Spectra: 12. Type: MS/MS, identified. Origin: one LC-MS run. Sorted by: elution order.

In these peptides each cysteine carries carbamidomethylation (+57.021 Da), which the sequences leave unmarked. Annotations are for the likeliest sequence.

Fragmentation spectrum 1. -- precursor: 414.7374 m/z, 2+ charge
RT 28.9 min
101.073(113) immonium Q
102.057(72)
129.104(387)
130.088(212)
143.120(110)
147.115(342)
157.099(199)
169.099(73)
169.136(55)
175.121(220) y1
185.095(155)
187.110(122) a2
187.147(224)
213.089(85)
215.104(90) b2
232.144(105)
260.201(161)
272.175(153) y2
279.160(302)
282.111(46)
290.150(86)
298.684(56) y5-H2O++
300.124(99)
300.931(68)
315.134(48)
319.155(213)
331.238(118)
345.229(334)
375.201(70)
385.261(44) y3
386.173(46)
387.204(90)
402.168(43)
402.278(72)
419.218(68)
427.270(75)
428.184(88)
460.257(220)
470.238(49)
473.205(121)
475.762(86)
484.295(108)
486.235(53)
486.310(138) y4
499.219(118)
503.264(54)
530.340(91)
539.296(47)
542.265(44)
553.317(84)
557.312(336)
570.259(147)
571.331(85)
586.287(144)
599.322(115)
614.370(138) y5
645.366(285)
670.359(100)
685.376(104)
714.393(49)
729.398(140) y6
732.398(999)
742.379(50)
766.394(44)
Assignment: VDQTIPR (0.90)
Probably mixed in: VRIDDAAQAER (3+, m/z 415.22): y3 375.201, b4 484.295, y4 503.264, b5 599.322, b6 670.359

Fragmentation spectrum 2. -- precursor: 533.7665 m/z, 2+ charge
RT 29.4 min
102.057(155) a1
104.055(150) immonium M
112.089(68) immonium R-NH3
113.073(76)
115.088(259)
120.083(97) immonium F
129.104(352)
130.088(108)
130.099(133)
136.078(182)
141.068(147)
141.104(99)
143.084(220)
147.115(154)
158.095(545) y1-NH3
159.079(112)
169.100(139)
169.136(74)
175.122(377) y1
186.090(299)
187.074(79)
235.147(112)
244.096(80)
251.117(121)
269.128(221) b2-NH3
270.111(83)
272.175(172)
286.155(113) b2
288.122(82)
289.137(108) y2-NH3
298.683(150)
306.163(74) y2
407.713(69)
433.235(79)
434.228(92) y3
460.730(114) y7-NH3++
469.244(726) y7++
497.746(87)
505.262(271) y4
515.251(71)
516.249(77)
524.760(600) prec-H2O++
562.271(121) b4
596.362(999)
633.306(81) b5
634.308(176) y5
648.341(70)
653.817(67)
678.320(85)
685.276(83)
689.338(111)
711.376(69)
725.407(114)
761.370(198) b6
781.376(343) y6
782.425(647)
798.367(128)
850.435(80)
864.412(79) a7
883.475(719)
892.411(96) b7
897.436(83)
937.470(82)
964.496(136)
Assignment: ERFEAQMR (0.99)

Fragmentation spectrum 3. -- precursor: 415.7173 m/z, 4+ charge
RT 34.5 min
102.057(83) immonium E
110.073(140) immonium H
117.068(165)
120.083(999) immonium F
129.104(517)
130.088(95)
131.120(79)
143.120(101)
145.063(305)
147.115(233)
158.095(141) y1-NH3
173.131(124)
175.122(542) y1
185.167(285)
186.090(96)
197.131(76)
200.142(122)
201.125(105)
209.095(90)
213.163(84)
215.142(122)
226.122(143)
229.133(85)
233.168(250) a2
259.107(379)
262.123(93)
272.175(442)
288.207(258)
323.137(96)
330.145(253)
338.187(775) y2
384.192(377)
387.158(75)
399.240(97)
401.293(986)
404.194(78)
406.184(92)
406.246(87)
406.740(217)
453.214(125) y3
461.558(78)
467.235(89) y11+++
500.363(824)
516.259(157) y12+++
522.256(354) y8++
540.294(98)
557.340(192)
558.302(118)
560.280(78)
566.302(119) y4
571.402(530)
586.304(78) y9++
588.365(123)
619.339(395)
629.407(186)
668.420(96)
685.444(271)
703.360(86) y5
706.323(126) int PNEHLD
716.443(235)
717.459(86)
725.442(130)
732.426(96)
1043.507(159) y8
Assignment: LFNNKPNEHLDYR (0.99)

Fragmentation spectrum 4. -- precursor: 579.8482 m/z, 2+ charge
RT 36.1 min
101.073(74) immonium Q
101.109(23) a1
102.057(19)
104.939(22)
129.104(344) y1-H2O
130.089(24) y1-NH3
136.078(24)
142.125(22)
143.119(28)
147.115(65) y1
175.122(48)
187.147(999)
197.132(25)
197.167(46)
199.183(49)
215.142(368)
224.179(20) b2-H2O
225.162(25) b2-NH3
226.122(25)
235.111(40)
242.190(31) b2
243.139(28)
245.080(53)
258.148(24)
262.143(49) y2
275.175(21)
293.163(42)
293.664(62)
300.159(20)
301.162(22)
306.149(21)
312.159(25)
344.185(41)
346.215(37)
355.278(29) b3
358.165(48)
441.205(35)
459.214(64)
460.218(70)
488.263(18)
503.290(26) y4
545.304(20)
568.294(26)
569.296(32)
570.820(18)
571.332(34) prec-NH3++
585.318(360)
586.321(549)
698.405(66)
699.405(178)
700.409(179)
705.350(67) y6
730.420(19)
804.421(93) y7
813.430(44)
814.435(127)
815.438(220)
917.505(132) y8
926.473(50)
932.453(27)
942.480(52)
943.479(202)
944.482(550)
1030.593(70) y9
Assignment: KLIVSDQIDK (0.90)
Probably mixed in: TLEDLPQNAR (2+, m/z 578.81): y1 175.122, b2 215.142, b3 344.185, b4 459.214, y4 488.263, y5 585.318, y6 698.405, y7 813.430, y8 942.480

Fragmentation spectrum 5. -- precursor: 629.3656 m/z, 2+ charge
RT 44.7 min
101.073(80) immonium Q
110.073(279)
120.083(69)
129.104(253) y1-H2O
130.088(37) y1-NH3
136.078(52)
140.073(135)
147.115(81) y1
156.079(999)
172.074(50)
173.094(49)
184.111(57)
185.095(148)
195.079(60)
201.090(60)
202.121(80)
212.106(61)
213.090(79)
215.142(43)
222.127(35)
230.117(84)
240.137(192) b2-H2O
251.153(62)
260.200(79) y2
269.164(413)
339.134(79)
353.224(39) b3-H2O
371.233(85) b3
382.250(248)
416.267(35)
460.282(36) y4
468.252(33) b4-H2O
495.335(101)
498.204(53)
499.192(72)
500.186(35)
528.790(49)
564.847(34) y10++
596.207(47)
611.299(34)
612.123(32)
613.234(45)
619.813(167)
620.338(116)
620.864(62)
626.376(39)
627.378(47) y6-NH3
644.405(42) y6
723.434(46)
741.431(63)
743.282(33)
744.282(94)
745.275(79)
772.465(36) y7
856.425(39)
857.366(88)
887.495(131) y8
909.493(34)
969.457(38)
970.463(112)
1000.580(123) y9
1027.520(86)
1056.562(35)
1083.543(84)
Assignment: EKIDQALAELK (0.99)

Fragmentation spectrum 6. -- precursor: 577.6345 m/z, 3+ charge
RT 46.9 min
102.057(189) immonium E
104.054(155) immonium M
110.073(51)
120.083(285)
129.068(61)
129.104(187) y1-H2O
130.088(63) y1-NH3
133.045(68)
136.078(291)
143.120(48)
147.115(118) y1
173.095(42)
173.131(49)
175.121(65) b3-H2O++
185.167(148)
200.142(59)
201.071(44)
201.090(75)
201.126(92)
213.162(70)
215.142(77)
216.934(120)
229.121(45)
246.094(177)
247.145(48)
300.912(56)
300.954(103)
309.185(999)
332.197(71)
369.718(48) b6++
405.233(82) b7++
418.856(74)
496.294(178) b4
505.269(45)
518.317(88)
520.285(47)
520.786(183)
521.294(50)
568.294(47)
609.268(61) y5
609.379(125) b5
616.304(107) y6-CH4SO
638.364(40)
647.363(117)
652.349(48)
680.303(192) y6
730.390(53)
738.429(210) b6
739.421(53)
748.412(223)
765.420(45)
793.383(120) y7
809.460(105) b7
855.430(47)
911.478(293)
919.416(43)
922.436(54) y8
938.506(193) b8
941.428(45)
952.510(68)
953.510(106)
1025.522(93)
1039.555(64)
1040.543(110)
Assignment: RIPEIEAEIAEM(+15.99)ADK (0.99)

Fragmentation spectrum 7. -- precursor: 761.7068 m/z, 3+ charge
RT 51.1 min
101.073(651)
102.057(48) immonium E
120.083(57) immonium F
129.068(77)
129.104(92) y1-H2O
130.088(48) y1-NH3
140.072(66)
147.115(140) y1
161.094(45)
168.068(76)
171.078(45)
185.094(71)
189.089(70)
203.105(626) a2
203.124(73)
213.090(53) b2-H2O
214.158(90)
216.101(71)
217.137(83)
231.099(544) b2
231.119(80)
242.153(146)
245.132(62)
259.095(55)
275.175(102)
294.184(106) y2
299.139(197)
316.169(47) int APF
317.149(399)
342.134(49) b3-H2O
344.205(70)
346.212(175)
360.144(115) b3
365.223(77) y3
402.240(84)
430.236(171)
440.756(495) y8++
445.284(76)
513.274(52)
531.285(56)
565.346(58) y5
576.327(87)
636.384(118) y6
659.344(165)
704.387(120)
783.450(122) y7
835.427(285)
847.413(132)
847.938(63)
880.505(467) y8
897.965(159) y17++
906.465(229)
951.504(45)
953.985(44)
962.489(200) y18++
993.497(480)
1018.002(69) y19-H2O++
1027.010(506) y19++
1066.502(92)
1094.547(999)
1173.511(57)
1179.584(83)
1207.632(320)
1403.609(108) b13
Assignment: TEEETTRPADDSAPFASLAFK (0.90)
Probably mixed in: TSQITSAMQMVAGAK (2+, m/z 762.39): b2 189.089, y3 275.175, b3 317.149, y4 346.212, b4 430.236, y5 445.284, b5 531.285, y6 576.327, y7 704.387, y8 835.427, y9 906.465, y10 993.497, y11 1094.547, y12 1207.632

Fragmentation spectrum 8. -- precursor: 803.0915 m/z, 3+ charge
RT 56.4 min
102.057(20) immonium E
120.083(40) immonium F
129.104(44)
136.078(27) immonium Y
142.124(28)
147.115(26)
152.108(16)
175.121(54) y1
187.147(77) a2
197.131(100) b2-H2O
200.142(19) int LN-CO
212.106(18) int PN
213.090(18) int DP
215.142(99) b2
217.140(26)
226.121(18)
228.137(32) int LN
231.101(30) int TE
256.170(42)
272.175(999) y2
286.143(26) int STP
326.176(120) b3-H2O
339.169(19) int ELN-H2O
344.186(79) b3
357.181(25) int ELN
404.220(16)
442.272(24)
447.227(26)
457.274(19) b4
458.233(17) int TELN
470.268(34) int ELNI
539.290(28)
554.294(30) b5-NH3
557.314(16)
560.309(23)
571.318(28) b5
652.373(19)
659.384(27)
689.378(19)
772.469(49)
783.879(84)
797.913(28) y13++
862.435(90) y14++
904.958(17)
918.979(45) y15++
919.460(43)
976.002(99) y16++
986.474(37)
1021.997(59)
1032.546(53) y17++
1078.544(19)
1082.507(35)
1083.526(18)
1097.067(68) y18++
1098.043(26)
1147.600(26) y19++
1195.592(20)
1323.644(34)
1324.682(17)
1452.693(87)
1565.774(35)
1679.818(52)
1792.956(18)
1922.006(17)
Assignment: LTELNIEQLYTFSTPNRDPR (0.90)

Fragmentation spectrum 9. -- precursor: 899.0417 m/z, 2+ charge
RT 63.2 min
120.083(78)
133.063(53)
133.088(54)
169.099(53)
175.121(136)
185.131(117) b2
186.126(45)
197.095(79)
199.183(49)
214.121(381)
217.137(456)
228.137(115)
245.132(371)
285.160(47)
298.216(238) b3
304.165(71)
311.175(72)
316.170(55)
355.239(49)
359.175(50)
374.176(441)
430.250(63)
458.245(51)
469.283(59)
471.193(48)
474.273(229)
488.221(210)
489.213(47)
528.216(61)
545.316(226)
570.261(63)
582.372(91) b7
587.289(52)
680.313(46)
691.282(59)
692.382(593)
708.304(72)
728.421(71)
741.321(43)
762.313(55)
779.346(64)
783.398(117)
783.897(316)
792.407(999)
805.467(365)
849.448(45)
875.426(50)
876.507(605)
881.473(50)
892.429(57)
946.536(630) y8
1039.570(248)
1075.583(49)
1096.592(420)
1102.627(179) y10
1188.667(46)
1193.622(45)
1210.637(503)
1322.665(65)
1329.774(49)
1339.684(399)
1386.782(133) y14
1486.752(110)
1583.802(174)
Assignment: ALIIGGGIGVPPLYELSK (0.90)

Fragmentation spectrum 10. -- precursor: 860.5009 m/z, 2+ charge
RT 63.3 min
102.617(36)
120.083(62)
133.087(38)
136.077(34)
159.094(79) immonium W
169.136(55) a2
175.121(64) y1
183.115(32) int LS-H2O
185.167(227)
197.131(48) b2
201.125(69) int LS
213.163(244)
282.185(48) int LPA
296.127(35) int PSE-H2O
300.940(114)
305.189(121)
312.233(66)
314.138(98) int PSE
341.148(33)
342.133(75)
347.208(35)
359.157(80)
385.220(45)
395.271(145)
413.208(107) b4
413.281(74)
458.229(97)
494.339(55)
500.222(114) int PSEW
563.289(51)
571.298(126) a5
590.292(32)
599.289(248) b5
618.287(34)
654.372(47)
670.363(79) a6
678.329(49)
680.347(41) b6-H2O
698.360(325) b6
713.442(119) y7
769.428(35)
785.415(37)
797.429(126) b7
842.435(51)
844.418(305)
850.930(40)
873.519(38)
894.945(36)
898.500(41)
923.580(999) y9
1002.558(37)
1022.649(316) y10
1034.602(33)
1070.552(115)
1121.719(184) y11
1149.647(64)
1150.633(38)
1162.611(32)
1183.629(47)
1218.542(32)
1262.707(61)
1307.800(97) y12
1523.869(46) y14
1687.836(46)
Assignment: VPSEWVVPLPAGLSLR (0.90)

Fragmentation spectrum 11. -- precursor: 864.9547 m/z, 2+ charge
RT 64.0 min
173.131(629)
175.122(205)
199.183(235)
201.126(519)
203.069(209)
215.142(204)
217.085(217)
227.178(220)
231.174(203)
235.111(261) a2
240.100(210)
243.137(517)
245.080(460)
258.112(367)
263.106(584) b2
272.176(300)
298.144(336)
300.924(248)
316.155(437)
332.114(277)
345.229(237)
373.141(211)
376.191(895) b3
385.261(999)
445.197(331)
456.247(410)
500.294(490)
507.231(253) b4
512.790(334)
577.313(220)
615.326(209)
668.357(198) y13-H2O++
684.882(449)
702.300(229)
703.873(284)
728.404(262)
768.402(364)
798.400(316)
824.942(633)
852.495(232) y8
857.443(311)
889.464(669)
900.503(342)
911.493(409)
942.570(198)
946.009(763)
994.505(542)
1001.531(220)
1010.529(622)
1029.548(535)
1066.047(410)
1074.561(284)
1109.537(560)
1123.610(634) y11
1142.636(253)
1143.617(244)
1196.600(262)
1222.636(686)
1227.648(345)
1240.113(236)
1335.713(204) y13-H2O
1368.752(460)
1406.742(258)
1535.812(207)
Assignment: DFLMVGDVGYITASIK (0.90)
Probably mixed in: RFAPITVDEPTPEEAEEILLGLR (3+, m/z 865.81): y1 175.122, y3 345.229, b8 900.503, y8 942.570, b9 1029.548, b11 1227.648, y12 1368.752

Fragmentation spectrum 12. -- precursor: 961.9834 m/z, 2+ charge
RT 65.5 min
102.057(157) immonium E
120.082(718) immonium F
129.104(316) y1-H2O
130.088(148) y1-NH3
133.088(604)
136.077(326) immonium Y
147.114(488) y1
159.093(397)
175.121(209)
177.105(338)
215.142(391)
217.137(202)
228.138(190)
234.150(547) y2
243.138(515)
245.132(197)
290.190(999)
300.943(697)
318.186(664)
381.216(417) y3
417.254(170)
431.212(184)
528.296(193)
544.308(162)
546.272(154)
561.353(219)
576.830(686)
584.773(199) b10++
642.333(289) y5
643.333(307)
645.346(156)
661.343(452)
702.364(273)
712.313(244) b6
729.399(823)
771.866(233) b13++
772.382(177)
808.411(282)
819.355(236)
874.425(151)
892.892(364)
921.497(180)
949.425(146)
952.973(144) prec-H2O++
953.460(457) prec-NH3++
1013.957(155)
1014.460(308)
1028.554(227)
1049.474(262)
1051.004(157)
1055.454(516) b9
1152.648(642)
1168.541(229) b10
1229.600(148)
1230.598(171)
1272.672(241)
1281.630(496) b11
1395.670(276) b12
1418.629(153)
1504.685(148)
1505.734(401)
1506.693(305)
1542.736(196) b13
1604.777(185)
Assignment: RGYGYDVEDLLNFFSK (0.90)

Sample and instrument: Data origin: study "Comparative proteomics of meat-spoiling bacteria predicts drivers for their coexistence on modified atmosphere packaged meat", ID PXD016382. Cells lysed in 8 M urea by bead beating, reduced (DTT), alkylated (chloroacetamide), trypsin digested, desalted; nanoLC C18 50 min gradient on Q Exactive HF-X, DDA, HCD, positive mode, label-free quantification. Enzyme: trypsin. The instrument was Q Exactive HF-X, and the fragmentation method was HCD.